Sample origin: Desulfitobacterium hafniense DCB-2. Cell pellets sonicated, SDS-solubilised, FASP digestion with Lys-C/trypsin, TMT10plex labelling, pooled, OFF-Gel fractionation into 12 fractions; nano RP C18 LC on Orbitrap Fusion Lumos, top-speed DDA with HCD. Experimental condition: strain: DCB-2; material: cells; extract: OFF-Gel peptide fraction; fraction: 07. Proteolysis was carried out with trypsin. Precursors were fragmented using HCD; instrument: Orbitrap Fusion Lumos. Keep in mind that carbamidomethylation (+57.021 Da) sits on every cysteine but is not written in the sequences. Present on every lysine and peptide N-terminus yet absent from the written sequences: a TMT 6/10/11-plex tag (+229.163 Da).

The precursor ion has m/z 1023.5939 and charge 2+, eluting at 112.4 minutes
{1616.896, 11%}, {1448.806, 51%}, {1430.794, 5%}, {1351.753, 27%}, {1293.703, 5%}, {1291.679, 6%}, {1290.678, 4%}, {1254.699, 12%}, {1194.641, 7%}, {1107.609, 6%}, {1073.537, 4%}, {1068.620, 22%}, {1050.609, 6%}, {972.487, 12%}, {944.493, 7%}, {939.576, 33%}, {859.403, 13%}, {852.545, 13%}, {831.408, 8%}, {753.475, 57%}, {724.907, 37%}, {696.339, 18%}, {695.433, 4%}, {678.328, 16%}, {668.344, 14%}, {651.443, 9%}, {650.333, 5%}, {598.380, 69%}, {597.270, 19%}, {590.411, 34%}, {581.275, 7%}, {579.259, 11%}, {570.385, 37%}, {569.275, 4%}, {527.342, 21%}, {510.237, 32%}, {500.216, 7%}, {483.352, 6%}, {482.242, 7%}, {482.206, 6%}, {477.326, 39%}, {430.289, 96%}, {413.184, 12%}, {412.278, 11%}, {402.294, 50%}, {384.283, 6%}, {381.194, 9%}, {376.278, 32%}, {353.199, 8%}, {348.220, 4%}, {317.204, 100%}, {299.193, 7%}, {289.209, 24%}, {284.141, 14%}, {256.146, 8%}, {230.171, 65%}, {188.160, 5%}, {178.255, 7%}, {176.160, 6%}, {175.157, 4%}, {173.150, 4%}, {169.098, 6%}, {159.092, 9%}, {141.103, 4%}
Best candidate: SLPAPPWESVYLTK
Chance of being right: 99%
Elemental formula: C92[13C]8H154N18[15N]2O25 | Error: +6.3 ppm | Matched intensity: 85% | Backbone bonds with an ion: 13 of 13 | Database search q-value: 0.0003 | Protein match: Cytoplasmic chaperone TorD family protein (Dhaf_4691, B8FXT7) | Protein positions: 96-109 | Neutral mass: 2045.173 Da | Order not shown by the fragments: none
Assignments:
* 141.103 = int PA-28
* 159.092 = imm W
* 169.098 = int PA
* 230.171 = cleaved tag
* 256.146 = int PW-28
* 284.141 = int PW
* 289.209 = a_1
* 317.204 = b_1
* 376.278 = y_1
* 381.194 = int PPW
* 402.294 = a_2
* 412.278 = b_2-18
* 413.184 = int PWE
* 430.289 = b_2
* 477.326 = y_2
* 500.216 = int PWES
* 510.237 = int PPWE
* 527.342 = b_3
* 570.385 = a_4
* 590.411 = y_3
* 597.270 = int PPWES
* 598.380 = b_4
* 678.328 = int PAPPWE
* 695.433 = b_5
* 696.339 = int PPWESV
* 724.907 = y_10^2
* 753.475 = y_4
* 852.545 = y_5
* 939.576 = y_6
* 1050.609 = y_7-18
* 1068.620 = y_7
* 1107.609 = b_8
* 1194.641 = b_9
* 1254.699 = y_8
* 1293.703 = b_10
* 1351.753 = y_9
* 1430.794 = y_10-18
* 1448.806 = y_10
* 1616.896 = y_12